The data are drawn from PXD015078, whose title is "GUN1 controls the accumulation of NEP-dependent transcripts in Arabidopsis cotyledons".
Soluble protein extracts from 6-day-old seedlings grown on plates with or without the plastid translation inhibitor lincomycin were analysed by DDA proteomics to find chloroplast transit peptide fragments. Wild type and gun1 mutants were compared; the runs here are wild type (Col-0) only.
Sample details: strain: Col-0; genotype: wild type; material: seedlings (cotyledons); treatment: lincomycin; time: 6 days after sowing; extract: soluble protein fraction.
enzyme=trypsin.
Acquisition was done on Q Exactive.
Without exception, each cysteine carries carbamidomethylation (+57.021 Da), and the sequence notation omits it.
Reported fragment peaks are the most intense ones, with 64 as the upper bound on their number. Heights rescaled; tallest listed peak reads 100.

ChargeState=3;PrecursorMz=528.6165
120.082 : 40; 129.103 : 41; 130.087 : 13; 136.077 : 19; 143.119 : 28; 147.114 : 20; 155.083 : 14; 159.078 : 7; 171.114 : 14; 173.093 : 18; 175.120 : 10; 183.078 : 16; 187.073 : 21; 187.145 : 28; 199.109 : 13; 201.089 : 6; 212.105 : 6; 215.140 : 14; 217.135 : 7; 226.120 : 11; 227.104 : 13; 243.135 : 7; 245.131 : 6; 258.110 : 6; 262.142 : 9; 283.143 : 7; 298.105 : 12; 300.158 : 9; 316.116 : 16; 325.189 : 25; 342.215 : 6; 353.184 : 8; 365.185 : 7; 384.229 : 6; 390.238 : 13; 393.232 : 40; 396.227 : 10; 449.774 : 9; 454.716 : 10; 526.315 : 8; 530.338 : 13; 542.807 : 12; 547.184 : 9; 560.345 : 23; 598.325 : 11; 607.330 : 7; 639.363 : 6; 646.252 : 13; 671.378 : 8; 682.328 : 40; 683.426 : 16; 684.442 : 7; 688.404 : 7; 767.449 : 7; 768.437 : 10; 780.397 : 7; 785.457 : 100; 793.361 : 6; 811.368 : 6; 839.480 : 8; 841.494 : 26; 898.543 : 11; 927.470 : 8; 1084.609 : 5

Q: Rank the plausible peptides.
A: EAGLEGELPQGIKDK
Reliability: 99%
Other candidates: -

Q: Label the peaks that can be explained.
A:
| m/z | ion |
|---|---|
| 147.114 | y1 |
| 262.142 | y2 |
| 390.238 | y3 |
| 560.345 | y5 |
| 688.404 | y6 |
| 785.457 | y7 |
| 393.232 | y7^2 |
| 898.543 | y8 |
| 449.774 | y8^2 |
| 1084.609 | y10 |
| 542.807 | y10^2 |
| 607.330 | y11^2 |
| 201.089 | b2 |
| 258.110 | b3 |
| 129.103 | y1-H2O |
| 130.087 | y1-NH3 |
| 671.378 | y6-NH3 |
| 767.449 | y7-H2O |
| 768.437 | y7-NH3 |
| 384.229 | y7-H2O^2 |
| 598.325 | y11-H2O^2 |
| 183.078 | b2-H2O |
| 353.184 | b4-H2O |
| 173.093 | a2 |
| 283.143 | int. PQG |
| 298.105 | int. EGE-H2O |
| 300.158 | int. GLE |
| 316.116 | int. EGE |
| 396.227 | int. LPQG |

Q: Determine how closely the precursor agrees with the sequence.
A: Compared with the calculated m/z (528.6140), the error amounts to +4.7 ppm.

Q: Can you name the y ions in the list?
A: y1, y2, y3, y5, y6, y7, y8, y10 and y11.